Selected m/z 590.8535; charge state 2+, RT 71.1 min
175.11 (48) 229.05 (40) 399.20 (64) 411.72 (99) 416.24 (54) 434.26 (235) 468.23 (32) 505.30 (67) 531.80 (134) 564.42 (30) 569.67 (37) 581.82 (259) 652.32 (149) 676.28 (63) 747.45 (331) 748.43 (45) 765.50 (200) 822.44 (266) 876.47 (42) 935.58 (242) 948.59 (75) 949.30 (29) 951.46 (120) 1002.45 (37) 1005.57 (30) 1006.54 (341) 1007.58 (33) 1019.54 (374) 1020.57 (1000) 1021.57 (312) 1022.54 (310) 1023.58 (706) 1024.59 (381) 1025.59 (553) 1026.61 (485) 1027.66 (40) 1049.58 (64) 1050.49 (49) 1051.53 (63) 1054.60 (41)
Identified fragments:
y1 +R 175.11
y4 +GLA 416.24
y6 +FI 676.28
y7 +A 747.45
b1 +(tmtpro)-E 434.26
b2 +A 505.30
b3 +F 652.32
b4 +I 765.50
b5 +G 822.44
b6 +L 935.58
b7 +A 1006.54
y2-NH3 229.05
y4-NH3 399.20
parent-H2O++ 581.82
b7 isotope 1007.58
Top candidate: (tmtpro)-EAFIGLAR
Confidence: 0.99
Modifications: a TMTpro tag on the N-terminus
Molecular formula: C48[13C]7H90N12[15N]2O14
Mass error: -1.0 ppm
Cleavages seen: 7 of 7
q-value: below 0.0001
Protein: PIG-L family deacetylase (KY5_0154c, A0A291Q0R6)
Protein positions: 183-190
Organism: Streptomyces formicae
Order taken from the database: none

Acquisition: Organism: Streptomyces formicae. The sample: material: whole-cell biomass; medium: SFM agar; time: 5 days growth. Enzyme: trypsin. The mass spectrometer used was Orbitrap Eclipse, with CID as the fragmentation method. The fragment scans are low resolution (about ±0.5 m/z).